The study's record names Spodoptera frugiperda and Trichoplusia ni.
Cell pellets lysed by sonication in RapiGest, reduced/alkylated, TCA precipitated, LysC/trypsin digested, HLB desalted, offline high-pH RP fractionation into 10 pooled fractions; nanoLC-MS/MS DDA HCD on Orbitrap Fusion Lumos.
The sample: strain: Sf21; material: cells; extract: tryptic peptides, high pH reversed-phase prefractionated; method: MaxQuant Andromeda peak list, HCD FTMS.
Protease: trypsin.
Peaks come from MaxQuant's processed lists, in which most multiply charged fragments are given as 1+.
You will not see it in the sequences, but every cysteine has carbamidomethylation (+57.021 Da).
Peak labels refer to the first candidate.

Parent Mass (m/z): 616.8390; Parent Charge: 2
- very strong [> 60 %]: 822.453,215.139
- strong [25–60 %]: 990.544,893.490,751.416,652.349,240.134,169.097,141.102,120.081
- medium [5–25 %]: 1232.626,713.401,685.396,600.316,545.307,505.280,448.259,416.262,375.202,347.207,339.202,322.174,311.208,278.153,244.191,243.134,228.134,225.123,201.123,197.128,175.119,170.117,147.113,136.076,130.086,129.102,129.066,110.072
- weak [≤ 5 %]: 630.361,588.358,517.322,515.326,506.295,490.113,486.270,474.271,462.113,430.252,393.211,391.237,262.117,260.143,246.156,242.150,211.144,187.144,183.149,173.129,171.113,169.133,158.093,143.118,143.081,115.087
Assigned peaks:
147.113,y1 +K
278.153,y2 +M
391.237,y3 +L
448.259,y4 +G
505.280,y5 +G
652.349,y6 +F
751.416,y7 +V
822.453,y8 +A
893.490,y9 +A
990.544,y10 +P
243.134,b2 +EI
129.102,y1-H2O
130.086,y1-NH3
260.143,y2-H2O
225.123,b2-H2O
322.174,b3-H2O
393.211,b4-H2O
215.139,a2
115.087,internal AA-CO
141.102,internal PA-CO
143.081,internal AA
143.118,internal AV-CO
169.097,internal PA
171.113,internal AV
183.149,internal IP-CO
211.144,internal IP
228.134,internal GGL
240.134,internal PAA
242.150,internal AAV
262.117,internal FGG
339.202,internal PAAV
375.202,internal AVFG
486.270,internal PAAVF
120.081,immonium F
Proposed peptide: EIPAAVFGGLMK
Confidence: 0.99
Alternatives: -
PTMs: none
Mass error: -0.0 ppm
Matched intensity: 79%
Precursor neutral mass: 1231.663 Da
Order taken from the database: E1-I2